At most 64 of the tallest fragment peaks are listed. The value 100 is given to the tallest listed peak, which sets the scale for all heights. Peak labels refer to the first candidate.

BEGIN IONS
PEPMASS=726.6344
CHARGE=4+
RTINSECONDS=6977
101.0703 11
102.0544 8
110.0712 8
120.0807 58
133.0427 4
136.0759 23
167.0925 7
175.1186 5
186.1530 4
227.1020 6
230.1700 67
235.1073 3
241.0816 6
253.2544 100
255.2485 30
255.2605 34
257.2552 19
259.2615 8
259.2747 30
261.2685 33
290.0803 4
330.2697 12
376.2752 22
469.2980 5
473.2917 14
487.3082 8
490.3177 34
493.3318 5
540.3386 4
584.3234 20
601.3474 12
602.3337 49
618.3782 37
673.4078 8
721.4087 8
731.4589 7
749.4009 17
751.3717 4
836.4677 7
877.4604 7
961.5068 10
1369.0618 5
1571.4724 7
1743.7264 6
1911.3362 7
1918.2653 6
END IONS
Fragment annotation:
| m/z | ion |
|---|---|
| 101.0703 | imm. Q |
| 102.0544 | a1 |
| 120.0807 | imm. F |
| 133.0427 | imm. C(cam) |
| 136.0759 | imm. Y |
| 230.1700 | whole tag |
| 290.0803 | C(cam)E internal |
| 376.2752 | y1 |
| 469.2980 | b2-H2O |
| 473.2917 | y2-NH3 |
| 487.3082 | b2 |
| 490.3177 | y2 |
| 584.3234 | b3-H2O |
| 601.3474 | y3-NH3 |
| 602.3337 | b3 |
| 618.3782 | y3 |
| 721.4087 | a4 |
| 731.4589 | y4 |
| 749.4009 | b4 |
| 877.4604 | b5 |
First choice: EK(tmt)DFQELDK(tmt)YC(cam)EEIQNK(tmt) 99%
Modifications: a TMT 6/10/11-plex tag on K2, a TMT 6/10/11-plex tag on K9, carbamidomethylation on C11 and a TMT 6/10/11-plex tag on K17; Precursor mass error: +3.2 ppm; Share of listed intensity explained: 53%; Backbone bonds with an ion: 8 of 16; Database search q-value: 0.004; Protein's organism: Mytilus galloprovincialis; Observed mass: 2902.508 Da; Stretches of unproven order: E1-K2, E6-E13

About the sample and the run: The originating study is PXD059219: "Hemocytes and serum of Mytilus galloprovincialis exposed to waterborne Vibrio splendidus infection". The sample comes from Mytilus galloprovincialis. Hemolymph pools centrifuged into hemocytes and serum; urea/thiourea/CHAPS lysis, acetone precipitation, TCEP/IAA, trypsin digestion; TMT-10plex labelling (5 control, 5 infected), high-pH reversed-phase fractionation into 8 fractions; nanoLC-MS/MS on LTQ-Orbitrap Elite. The sample: run type: fraction series; material: hemocytes; tmt mix: 5 control and 5 Vibrio splendidus infected pools; fraction: high pH fraction 4. The enzyme used for digestion was trypsin. The instrument in this experiment was LTQ Orbitrap Elite.